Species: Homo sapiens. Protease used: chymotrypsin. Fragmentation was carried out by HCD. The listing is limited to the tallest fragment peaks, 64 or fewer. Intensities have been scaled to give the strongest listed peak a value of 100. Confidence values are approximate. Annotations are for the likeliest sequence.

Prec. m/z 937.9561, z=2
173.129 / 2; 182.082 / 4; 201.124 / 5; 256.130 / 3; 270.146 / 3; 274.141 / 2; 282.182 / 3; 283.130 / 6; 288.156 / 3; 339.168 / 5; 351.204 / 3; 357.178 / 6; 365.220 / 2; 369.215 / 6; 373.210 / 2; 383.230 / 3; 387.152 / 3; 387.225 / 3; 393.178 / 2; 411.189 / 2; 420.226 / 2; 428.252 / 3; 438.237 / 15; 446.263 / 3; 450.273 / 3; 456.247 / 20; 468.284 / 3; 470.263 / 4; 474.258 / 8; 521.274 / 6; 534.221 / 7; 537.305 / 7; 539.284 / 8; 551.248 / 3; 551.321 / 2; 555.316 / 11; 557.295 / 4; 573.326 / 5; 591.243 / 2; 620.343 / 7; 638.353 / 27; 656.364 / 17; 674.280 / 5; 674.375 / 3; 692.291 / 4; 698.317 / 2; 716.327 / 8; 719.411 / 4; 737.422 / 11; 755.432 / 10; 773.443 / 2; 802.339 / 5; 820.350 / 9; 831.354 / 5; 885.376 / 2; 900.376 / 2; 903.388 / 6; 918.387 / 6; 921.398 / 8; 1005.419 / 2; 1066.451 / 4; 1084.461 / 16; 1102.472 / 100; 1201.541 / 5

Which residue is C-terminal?
Tyrosine, Y.

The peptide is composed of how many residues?
Residues: 18.

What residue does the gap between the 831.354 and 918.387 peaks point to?
With a residue mass of 87.032, serine (S) matches the gap of 87.033.

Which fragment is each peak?
y10	1102.472
b5-H2O	456.247
b7-H2O	656.364
y10-H2O	1084.461
b6-H2O	555.316
b8-H2O	755.432
b5	474.258
y6	716.327
internal-PSSN(+0.98)F	534.221
y2	283.130
y8	918.387
b4-H2O	357.178
y7	831.354
b6	573.326
y11	1201.541
b2	201.124
y1	182.082
b7	674.375
internal-SSV-H2O	256.130
internal-PSSN(+0.98)	387.152
a5	446.263
y5-H2O	551.248
b3-H2O	270.146
internal-LSSV	387.225
b3	288.156
y3	411.189
internal-SSVV	373.210
y3-H2O	393.178
y6-H2O	698.317
b8	773.443
y9	1005.419
y8-H2O	900.376
internal-PSSN(+0.98)FG	591.243
a2	173.129
internal-SSV	274.141

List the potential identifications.
SLSSVVTVPSSN(+0.98)FGTQTY
Certainty: secure, 99%

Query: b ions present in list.
b2, b3, b5, b6, b7 and b8.